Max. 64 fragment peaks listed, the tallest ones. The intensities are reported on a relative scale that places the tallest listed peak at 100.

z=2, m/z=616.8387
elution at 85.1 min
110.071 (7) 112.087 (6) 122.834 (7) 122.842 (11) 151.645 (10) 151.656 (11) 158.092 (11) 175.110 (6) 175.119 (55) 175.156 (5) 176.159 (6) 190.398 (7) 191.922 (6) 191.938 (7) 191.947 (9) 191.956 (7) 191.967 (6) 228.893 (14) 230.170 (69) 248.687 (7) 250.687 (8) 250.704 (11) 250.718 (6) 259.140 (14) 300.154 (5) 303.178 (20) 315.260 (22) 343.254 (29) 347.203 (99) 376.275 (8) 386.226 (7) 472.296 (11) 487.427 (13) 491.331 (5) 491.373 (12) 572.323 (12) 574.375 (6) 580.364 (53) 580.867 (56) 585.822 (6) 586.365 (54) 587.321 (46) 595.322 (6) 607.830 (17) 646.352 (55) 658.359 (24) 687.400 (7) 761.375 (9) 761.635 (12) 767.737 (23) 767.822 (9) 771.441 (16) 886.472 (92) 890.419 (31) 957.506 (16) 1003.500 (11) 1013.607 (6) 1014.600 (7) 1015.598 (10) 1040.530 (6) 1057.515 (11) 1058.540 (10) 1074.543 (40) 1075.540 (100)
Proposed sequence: (tmt)-IEDALN(deam)ATR (secure)
Formula: C49[13C]4H90N13[15N]O19
Mass error: +1.4 ppm
Intensity explained: 49%
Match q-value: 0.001
Protein match: Chaperonin GroEL (groL, A0AAP8J127)
Residues: 394-402
Protein's organism: Lacticaseibacillus rhamnosus
Measured neutral mass: 1231.663 Da
Order not fixed by the main ion series: none
Identified fragments: {"175.119": "y1", "347.203": "y3", "646.352": "y6", "761.375": "y7", "890.419": "y8", "343.254": "b1", "472.296": "b2", "587.321": "b3", "658.359": "b4", "771.441": "b5", "886.472": "b6", "957.506": "b7", "158.092": "y1-17", "259.140": "y2-17", "315.260": "a1", "607.830": "precursor-18^2", "300.154": "internal-DAL", "112.087": "immonium R-17", "230.170": "cleaved tag"}

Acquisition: Origin (species): Lacticaseibacillus rhamnosus. Sample conditions: strain: BS-Pro-8 (KCTC 15876BP); material: bacterial vesicles (extracellular vesicles and cell-derived vesicles, pooled); method: TMT 6-plex, nano-LC C18, Orbitrap Exploris 480; tmt channels: extracellular vesicles and cell-derived vesicles. Cleavage enzyme: trypsin. The peptide ions were fragmented by HCD.